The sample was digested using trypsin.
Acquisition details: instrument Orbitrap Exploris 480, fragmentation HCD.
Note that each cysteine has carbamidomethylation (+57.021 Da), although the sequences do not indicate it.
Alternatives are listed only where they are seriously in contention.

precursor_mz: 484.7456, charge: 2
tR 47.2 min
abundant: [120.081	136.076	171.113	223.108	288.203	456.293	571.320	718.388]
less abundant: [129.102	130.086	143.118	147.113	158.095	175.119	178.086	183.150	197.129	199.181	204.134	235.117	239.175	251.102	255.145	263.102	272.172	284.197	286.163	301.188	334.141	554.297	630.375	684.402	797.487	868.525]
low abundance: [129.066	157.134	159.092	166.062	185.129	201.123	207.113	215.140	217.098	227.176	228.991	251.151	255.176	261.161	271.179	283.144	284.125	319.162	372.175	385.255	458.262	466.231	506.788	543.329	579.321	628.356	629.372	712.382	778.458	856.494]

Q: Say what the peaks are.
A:
175.119	y1 +R
272.172	y2 +P
385.255	y3 +L
456.293	y4 +A
571.320	y5 +D
286.163	y5++
718.388	y6 +F
251.102	b2 +SY
158.095	y1-NH3
255.145	y2-NH3
554.297	y5-NH3
223.108	a2
157.134	AL-CO internal
185.129	AL internal
263.102	FD internal
334.141	FDA internal
120.081	imm F
136.076	imm Y

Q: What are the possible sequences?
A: SYFDALPR, secure

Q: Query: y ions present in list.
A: y1, y2, y3, y4, y5 and y6.

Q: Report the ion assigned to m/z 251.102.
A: You are looking at b2 at m/z 251.102, which corresponds to the first 2 residues (SY), charge 1+.